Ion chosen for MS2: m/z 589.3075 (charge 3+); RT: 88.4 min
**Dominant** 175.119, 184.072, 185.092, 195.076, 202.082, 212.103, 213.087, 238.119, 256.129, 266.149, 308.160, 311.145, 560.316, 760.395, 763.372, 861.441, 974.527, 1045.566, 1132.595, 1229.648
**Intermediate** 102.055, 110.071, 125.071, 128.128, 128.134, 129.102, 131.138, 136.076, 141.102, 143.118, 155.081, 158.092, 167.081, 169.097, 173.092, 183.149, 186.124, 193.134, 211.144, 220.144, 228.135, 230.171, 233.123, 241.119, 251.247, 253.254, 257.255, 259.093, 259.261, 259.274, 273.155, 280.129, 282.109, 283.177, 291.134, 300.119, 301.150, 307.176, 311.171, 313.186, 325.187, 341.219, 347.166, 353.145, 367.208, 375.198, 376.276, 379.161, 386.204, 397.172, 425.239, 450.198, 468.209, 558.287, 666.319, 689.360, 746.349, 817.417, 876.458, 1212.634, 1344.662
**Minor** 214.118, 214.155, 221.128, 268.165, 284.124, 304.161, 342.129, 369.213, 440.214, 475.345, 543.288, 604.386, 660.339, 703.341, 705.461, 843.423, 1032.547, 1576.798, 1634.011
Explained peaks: y1 +R 175.119 | y2 +E 304.161 | y3 +A 375.198 | y4 +K[+57.0215] 560.316 | y5 +E 689.360 | y6 +A 760.395 | y7 +T 861.441 | y8 +I 974.527 | y9 +A 1045.566 | y10 +S 1132.595 | y11 +P 1229.648 | b2 +NP 212.103 | b3 +L 325.187 | y1-NH3 158.092 | y4-NH3 543.288 | y7-H2O 843.423 | y10-NH3²⁺ 558.287 | b2-NH3 195.076 | b3-H2O 307.176 | b3-NH3 308.160 | b7-H2O 703.341 | int(PSA-H2O) 238.119 | int(PSA) 256.129 | int(DPS-H2O) 282.109 | int(DPS) 300.119 | int(PSAI) 369.213 | int(AEK[+57.0215]) 386.204 | int(PDPS) 397.172 | int(PDPSA) 468.209 | imm(E) 102.055
ID: NPLPDPSAITAEK[+57.0215]AER
Estimated confidence: 0.90
Mods: carbamidomethylation on K13
Molecular formula: C75H124N22O27
Calculated monoisotopic mass: 1764.9006 Da
Error: +0.0 ppm
Matched intensity: 43%
Backbone bonds with an ion: 13 of 15
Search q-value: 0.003
Residues whose order the peaks leave open: N1-P2, P4-D5

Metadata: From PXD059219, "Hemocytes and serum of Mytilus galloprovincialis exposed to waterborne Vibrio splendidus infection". Sample: Mytilus galloprovincialis. The sample: run type: fraction series; material: hemocytes; tmt mix: 5 control and 5 Vibrio splendidus infected pools; fraction: high pH fraction 1. The digestion used trypsin. Instrument: LTQ Orbitrap Elite.